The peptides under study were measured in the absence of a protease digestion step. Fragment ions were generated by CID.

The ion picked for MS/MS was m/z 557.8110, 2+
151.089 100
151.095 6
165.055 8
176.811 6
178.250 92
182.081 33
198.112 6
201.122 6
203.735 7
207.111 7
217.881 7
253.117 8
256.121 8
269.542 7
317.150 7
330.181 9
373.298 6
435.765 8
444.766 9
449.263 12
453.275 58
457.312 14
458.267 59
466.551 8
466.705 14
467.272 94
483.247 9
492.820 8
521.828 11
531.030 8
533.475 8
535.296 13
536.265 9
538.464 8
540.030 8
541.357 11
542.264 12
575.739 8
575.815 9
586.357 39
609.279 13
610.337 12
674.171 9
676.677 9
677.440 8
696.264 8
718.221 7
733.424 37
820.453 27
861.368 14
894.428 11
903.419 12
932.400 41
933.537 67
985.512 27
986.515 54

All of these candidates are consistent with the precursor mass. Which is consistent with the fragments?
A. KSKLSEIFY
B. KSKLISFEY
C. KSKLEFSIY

C.

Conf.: almost certain
Ion assignments: 182.081 is y1+, 986.515 is y8+, 457.312 is b4+, 586.357 is b5+, 733.424 is b6+, 820.453 is b7+, 933.537 is b8+, 467.272 is b8++, 458.267 is b8-H2O++